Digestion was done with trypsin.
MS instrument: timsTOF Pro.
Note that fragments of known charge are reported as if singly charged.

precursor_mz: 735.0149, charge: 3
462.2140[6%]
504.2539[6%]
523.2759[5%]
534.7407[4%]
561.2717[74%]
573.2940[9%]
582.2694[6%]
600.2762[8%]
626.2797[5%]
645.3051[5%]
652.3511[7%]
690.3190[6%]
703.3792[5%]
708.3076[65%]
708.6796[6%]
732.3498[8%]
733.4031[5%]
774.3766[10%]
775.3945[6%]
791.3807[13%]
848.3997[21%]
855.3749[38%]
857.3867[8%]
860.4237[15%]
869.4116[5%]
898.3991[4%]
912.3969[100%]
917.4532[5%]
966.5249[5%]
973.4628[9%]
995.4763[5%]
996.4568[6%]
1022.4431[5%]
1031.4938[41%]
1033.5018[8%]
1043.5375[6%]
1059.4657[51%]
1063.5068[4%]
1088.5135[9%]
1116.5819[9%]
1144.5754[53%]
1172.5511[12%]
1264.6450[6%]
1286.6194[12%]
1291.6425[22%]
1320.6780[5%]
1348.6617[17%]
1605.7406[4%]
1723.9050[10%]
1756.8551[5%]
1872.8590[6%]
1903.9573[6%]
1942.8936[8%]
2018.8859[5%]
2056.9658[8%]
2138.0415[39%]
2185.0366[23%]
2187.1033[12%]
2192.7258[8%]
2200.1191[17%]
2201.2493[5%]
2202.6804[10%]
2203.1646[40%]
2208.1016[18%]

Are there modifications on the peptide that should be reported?
Yes, the following: oxidation on M15.

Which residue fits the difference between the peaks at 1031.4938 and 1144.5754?
For a gap of 113.0816, the match is leucine or isoleucine (L/I), with residue mass 113.0841.

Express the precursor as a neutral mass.
That works out to 2202.023 Da: (m/z − 1.00728) × 3.

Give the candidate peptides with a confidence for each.
DIFSHIFGGGLFGFM[Oxidation]GNQSR (99%)

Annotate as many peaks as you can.
y4: 504.2539
y5: 561.2717
b5-H2O: 582.2694
b5: 600.2762
y6: 708.3076
y7-CH4SO: 791.3807
y8-CH4SO: 848.3997
y7: 855.3749
b7: 860.4237
y8: 912.3969
b8: 917.4532
b10: 1031.4938
y9: 1059.4657
a11: 1116.5819
b11: 1144.5754
y10: 1172.5511
b12: 1291.6425
a13: 1320.6780
b13: 1348.6617

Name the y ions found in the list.
y4, y5, y6, y7, y8, y9 and y10.

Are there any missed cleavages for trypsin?
Zero.